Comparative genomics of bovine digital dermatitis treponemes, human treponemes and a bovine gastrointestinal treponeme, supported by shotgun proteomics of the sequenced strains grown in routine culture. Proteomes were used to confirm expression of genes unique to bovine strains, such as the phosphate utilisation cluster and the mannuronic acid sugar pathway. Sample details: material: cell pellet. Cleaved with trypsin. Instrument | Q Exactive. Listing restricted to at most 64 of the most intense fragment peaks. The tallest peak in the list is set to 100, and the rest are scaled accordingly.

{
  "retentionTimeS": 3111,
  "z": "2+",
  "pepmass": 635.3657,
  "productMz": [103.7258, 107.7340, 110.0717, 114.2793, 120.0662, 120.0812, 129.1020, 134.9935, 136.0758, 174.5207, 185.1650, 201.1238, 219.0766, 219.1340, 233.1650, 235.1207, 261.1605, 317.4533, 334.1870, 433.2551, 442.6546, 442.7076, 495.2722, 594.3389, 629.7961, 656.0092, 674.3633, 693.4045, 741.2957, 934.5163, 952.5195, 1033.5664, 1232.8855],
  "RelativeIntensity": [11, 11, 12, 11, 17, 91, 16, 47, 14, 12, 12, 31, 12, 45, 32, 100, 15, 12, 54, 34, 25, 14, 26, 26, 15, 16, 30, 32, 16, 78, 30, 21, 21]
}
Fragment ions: {"120.0662": "y1 +T", "219.1340": "y2 +V", "261.1605": "b2 +FL", "495.2722": "b4 +PH", "594.3389": "b5 +V", "693.4045": "b6 +V", "952.5195": "b9 +TGT", "201.1238": "y2-H2O", "934.5163": "b9-H2O", "233.1650": "a2", "235.1207": "internal PH", "334.1870": "internal PHV", "433.2551": "internal PHVV", "110.0717": "imm(H)", "120.0812": "imm(F)"}
Putative peptide: FLPHVVTGTVVT (firm, 99%)
Elemental formula: C60H96N14O16
Monoisotopic mass: 1268.7129 Da
Precursor error: +3.1 ppm
Measured neutral mass: 1268.717 Da